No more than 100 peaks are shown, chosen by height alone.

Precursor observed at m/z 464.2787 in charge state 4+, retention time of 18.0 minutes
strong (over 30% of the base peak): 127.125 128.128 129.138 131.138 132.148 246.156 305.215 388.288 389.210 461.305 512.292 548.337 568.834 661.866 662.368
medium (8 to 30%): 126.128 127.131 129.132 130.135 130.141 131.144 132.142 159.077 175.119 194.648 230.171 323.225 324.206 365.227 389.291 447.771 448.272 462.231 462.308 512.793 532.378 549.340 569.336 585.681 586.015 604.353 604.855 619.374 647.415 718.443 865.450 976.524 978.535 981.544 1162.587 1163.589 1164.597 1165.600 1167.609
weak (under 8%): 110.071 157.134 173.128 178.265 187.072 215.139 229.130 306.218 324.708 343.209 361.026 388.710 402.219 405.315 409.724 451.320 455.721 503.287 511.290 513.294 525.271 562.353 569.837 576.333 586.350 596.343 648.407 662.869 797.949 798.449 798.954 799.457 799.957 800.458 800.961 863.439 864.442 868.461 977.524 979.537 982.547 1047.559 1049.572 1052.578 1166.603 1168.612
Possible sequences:
  VK[TMTpro]DALEK[TMTpro]SEAR 99%
PTMs: a TMTpro tag on K2 and a TMTpro tag on K7; Formula: C68[13C]14H142N18[15N]4O25; Calculated monoisotopic mass: 1853.0868 Da; Precursor mass error: -0.6 ppm; Share of listed intensity explained: 62%; Backbone bonds with an ion: 9 of 10; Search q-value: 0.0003; Neutral mass: 1853.086 Da; Order taken from the database: S8-E9
Peak annotations:
131.138,tag reporter
132.148,tag reporter
305.215,cleaved tag
127.125,tag reporter
512.292,y6 2+
568.834,y7 2+
129.138,tag reporter
246.156,y2
128.128,tag reporter
662.368,y9 2+ isotope
661.866,y9 2+
131.144,tag reporter
569.336,y7 2+ isotope
132.142,tag reporter
129.132,tag reporter
130.141,tag reporter
447.771,y5 2+
324.206,b3 2+
130.135,tag reporter
512.793,y6 2+ isotope
127.131,tag reporter
175.119,y1
604.353,y8 2+
462.231,y4
604.855,y8 2+ isotope
532.378,b2
619.374,K[TMTpro]DA internal
586.015,y10 3+ isotope
126.128,tag reporter
585.681,y10 3+
448.272,y5 2+ isotope
718.443,b4
662.869,y9 2+ 2nd isotope
569.837,y7 2+ 2nd isotope
324.708,b3 2+ isotope
306.218,cleaved tag isotope
503.287,y6-H2O 2+
513.294,y6 2+ 2nd isotope
229.130,y2-NH3
586.350,y10 3+ 2nd isotope

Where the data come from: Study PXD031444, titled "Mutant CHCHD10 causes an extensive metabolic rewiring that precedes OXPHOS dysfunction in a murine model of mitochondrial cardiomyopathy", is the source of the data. organism=Mus musculus. Experimental condition: material: heart. Proteolysis: trypsin. Instrument: Orbitrap Fusion Lumos (fragmentation by HCD).